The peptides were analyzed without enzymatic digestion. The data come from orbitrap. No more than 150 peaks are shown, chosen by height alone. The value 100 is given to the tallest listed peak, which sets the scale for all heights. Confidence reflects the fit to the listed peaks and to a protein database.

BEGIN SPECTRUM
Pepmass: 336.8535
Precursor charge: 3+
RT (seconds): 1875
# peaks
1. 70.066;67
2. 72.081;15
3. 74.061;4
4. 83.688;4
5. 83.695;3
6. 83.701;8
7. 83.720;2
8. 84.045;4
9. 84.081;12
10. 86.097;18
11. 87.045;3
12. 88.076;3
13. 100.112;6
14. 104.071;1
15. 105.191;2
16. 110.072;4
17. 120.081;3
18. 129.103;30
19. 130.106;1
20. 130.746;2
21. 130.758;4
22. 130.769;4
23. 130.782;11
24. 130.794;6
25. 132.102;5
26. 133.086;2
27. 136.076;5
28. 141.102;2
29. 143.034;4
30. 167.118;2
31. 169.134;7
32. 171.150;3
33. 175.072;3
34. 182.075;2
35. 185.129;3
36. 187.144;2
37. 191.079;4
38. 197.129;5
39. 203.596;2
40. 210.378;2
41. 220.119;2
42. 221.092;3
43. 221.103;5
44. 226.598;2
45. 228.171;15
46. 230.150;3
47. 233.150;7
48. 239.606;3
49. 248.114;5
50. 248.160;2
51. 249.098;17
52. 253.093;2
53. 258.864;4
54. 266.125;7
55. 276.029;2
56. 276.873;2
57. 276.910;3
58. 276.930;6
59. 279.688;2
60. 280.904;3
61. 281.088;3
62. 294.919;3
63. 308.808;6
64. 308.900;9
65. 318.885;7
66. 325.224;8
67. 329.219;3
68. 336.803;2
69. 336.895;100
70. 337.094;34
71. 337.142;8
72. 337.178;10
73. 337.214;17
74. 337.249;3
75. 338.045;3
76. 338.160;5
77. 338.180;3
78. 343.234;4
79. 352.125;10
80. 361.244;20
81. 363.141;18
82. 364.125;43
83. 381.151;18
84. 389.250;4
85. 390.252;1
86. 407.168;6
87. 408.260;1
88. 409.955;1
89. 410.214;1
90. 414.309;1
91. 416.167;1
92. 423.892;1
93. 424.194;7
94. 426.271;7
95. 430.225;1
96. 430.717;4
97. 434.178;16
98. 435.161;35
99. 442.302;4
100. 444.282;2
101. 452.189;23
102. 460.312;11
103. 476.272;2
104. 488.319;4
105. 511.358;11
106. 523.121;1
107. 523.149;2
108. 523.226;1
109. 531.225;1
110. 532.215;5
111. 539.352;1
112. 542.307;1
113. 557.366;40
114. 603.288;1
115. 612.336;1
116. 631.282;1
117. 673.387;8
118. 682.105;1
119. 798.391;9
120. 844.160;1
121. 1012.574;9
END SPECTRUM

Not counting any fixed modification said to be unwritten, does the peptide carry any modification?
No reportable modification.

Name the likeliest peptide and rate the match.
QHDAPVKTI, firm, 99%

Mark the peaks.
y1 +I = 132.102; y2 +T = 233.150; y3 +K = 361.244; y4 +V = 460.312; y5 +P = 557.366; b2 +QH = 266.125; b3 +D = 381.151; b3^2+ = 191.079; b4 +A = 452.189; b4^2+ = 226.598; y3-18 = 343.234; y4-18 = 442.302; y5-18 = 539.352; b2-18 = 248.114; b2-17 = 249.098; b3-18 = 363.141; b3-17 = 364.125; b3-18^2+ = 182.075; b4-18 = 434.178; b4-17 = 435.161; b5-17 = 532.215; b6-17 = 631.282; b8-18^2+ = 430.225; b8-17^2+ = 430.717; a4 = 424.194; int. PV-28 = 169.134; int. PV = 197.129; int. VK = 228.171; int. KT = 230.150; int. HD = 253.093; int. PVK = 325.224; int. VKT = 329.219; int. PVKT = 426.271; P immonium = 70.066; V immonium = 72.081; T immonium = 74.061; Q-17 immonium = 84.045; K-17 immonium = 84.081; L/I immonium = 86.097; H immonium = 110.072